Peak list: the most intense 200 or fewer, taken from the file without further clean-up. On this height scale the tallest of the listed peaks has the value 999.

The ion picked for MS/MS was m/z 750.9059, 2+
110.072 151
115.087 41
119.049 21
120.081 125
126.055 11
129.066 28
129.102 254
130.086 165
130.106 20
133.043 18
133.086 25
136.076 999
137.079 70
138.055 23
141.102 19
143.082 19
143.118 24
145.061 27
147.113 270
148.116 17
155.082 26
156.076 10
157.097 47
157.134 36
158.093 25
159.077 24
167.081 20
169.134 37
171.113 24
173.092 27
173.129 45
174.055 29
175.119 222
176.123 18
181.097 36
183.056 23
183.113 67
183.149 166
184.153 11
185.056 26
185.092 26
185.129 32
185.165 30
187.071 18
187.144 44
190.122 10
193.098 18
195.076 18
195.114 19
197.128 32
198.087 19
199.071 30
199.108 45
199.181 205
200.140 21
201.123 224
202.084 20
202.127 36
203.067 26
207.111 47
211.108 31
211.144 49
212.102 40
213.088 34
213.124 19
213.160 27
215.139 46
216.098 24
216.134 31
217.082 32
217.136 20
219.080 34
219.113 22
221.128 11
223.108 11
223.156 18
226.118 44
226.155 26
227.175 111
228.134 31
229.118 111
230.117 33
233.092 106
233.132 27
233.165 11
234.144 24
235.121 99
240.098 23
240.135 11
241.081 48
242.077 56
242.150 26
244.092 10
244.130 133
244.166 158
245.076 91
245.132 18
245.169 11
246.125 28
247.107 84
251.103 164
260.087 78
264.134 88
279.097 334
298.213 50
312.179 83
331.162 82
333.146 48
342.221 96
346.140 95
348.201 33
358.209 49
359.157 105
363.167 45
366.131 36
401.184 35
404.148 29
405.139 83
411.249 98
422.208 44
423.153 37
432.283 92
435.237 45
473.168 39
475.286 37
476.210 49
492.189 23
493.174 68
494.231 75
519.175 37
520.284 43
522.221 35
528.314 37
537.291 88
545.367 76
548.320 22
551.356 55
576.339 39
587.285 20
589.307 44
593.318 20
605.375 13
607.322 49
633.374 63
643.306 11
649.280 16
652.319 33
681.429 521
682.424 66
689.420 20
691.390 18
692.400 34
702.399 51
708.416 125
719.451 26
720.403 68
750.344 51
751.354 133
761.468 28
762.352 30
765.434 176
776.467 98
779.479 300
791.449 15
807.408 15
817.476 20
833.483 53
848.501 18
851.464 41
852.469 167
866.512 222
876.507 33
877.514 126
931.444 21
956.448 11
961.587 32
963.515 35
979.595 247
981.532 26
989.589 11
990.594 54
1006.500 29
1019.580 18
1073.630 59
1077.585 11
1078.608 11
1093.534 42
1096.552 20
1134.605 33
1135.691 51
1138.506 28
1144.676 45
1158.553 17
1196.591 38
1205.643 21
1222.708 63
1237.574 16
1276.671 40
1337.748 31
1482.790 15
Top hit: YDSGVLSPHLTALK
P(correct): 99%
Mods: none
Chemical formula: C68H109N17O21
Calculated mass: 1499.7984 Da
Matched intensity: 36%
Bond coverage: 11 of 13
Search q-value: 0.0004
Observed mass: 1499.797 Da
Fragment assignments: 110.072 imm. H, 129.102 y1-18, 130.086 y1-17, 130.106 y1-18+i, 136.076 imm. Y, 137.079 imm. Y+i, 147.113 y1, 148.116 y1+i, 226.118 internal SGV-18, 242.077 internal DSG-18, 244.130 internal SGV, 245.132 internal SGV+i, 251.103 a2, 260.087 internal DSG, 279.097 b2, 348.201 internal PHL, 359.157 internal DSGV, 366.131 b3, 405.139 b4-18, 423.153 b4, 432.283 y4, 435.237 internal LSPH, 522.221 b5, 545.367 y5, 633.374 internal PHLTAL, 682.424 y6, 761.468 y7-18, 779.479 y7, 848.501 y8-18, 866.512 y8, 956.448 b9, 961.587 y9-18, 979.595 y9, 1135.691 y11, 1222.708 y12, 1337.748 y13

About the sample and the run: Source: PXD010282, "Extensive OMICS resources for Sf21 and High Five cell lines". The study covers Spodoptera frugiperda and Trichoplusia ni. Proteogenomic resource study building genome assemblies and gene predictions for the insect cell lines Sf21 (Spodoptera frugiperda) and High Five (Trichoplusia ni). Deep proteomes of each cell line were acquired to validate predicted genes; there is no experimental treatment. Sample conditions: strain: Sf21; material: cells; extract: tryptic peptides, high pH reversed-phase prefractionated; method: MaxQuant Andromeda peak list, HCD FTMS. The proteins had been digested by trypsin. Note that fragments of known charge are reported as if singly charged.